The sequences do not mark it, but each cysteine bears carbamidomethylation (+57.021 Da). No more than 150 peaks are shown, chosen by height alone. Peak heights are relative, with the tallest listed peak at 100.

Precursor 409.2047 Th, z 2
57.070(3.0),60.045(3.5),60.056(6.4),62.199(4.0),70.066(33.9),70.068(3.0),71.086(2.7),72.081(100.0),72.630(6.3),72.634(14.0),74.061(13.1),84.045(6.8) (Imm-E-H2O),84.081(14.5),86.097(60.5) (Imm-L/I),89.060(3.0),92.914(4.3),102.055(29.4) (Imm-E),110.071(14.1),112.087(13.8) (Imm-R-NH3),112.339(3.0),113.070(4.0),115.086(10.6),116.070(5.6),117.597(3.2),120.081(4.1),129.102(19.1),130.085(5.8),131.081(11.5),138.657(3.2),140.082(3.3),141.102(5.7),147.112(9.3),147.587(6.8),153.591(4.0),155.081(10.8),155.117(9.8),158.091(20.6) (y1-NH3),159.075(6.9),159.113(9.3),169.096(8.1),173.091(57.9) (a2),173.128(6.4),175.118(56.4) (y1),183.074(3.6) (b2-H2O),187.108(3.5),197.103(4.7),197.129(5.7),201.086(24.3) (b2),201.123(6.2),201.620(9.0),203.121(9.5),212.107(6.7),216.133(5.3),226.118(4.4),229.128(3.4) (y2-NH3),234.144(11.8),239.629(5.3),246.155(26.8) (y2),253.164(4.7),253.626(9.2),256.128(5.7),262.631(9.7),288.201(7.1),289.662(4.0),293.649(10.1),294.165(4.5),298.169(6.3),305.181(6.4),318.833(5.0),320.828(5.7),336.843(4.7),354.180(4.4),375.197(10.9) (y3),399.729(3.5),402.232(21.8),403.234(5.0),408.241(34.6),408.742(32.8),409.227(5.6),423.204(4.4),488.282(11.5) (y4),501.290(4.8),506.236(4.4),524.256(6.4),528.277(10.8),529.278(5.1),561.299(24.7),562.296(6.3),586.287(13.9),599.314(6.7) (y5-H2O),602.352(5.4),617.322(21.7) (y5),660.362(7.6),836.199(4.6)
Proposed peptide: AEELEAR (firm)
PTMs: none; Monoisotopic mass: 816.3977 Da; Precursor mass error: -3.5 ppm; Backbone bonds with an ion: 5 of 6; Protein: Glutamate--tRNA ligase (gltX, A0A0K2GIC9); Residues: 103-109; Species: Nitrospira moscoviensis
Probably co-isolated: RHETVTVPASK/3 at m/z 408.89, with y1 147.11, y2 234.14, b2 294.17, y3 305.18, y4 402.23, b4 524.26, y6 602.35

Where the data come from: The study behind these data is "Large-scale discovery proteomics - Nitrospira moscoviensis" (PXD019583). Sample: Nitrospira moscoviensis. Proteins were cut into peptides with trypsin. Data were collected on Q Exactive.